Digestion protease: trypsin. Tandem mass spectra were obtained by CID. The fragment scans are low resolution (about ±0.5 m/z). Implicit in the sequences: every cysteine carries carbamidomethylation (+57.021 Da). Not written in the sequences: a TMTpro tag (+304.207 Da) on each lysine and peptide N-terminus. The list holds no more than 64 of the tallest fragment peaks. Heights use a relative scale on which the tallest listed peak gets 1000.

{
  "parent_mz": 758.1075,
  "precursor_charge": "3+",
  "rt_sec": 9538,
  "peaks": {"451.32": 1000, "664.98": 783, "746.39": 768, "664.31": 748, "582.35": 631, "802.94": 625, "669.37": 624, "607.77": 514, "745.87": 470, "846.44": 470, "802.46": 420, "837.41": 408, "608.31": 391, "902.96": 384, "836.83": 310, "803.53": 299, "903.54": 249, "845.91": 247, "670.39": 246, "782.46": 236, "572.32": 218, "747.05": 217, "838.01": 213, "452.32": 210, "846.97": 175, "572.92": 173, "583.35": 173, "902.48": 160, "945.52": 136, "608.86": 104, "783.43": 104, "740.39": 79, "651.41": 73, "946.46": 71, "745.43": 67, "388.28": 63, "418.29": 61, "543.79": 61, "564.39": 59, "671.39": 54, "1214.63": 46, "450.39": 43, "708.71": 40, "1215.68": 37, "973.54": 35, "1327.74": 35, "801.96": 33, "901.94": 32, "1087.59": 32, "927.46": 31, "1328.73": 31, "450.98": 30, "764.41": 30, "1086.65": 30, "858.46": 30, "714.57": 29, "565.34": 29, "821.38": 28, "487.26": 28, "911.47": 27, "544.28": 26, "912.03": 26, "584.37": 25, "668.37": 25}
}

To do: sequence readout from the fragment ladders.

Charge 3+ and m/z 758.1075 put the neutral mass of the precursor at 2271.301 Da.

y ladder from the C-terminus, baseline water + proton = 19.018:
y1 451.32: +432.30 = K(+304.21)
y2 582.35: +131.03 = M
y3 669.37: +87.02 = S
y4 782.46: +113.09 = L/I
y5 945.52: +163.06 = Y
Last y -> MH+ (whole peptide): 1326.79 = a stretch of undetermined residues

b series (read from the N-terminus; start 1.007, a proton):
b1 418.29: +417.28 = L/I with the terminal +304.21
b ion 745.43: +327.14 = a stretch of undetermined residues
b ion 858.46: +113.03 = L/I
b ion 973.54: +115.08 = D
b ion 1086.65: +113.11 = L/I
b ion 1214.63: +127.98 = tentatively Q, or A + G, order unknown
b ion 1327.74: +113.11 = L/I

Together the steps give L{327.14}LDL{127.98}LYLSMK, with each open stretch written as its mass. L = Leu or Ile.

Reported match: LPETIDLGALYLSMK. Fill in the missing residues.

Gap 327.14 -> PET (327.143)
Gap 127.98 -> GA (128.059)
The peptide's calculated mass is 2271.305 Da.

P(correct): 0.99
Identified fragments: 418.29 b1, 451.32 y1, 452.32 y1 M+1, 543.79 b7 2+, 564.39 y2-H2O, 572.32 b8 2+, 582.35 y2, 583.35 y2 M+1, 607.77 b9 2+, 651.41 y3-H2O, 664.31 b10 2+, 669.37 y3, 670.39 y3 M+1, 745.43 b4, 746.39 b11 2+, 782.46 y4, 783.43 y4 M+1, 802.94 b12 2+, 846.44 b13 2+, 858.46 b5, 902.48 b14-H2O 2+, 911.47 b14 2+, 945.52 y5, 946.46 y5 M+1, 973.54 b6, 1086.65 b7, 1214.63 b9, 1215.68 b9 M+1, 1327.74 b10, 1328.73 b10 M+1